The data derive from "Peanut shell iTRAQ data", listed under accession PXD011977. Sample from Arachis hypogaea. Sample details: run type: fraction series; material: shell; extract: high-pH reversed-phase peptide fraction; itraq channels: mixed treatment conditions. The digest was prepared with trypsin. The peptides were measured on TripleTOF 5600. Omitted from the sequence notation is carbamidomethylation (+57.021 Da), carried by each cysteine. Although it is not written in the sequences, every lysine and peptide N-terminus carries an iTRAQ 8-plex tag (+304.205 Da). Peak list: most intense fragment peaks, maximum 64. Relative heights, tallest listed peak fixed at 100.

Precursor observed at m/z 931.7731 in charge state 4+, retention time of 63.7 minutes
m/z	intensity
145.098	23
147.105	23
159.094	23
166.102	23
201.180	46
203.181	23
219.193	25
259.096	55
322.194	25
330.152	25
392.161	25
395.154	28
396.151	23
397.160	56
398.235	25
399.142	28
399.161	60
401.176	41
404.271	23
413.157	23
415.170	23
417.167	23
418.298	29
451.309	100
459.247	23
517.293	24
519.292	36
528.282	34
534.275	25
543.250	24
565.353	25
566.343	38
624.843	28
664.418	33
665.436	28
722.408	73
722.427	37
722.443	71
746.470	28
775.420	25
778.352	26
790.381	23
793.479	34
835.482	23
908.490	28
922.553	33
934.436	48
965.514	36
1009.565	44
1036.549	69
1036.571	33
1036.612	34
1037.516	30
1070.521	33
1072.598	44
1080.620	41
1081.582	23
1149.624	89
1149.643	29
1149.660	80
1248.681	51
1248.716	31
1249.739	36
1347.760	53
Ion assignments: 566.343 (y2 +DK) | 722.427 (y4 +GV) | 922.553 (y6 +SI) | 1009.565 (y7 +S) | 1080.620 (y8 +A) | 418.298 (b1 +L) | 793.479 (b4 +FVE) | 908.490 (b5 +N(+0.98)) | 965.514 (b6 +G) | 1036.571 (b7 +A) | 1149.643 (b8 +L) | 1248.716 (b9 +V) | 1347.760 (b10 +V)
Interpretation: LFVEN(+0.98)GALVVITDVNDELGLQVASSIGVDK
Reliability: fairly high
Precursor error: +5.1 ppm | Share of listed intensity explained: 20% | Backbone bonds with an ion: 13 of 29 | Neutral mass: 3723.063 Da | Residues whose order the peaks leave open: F2-E4, I11-V22, S25-I26, G27-V28, D29-K30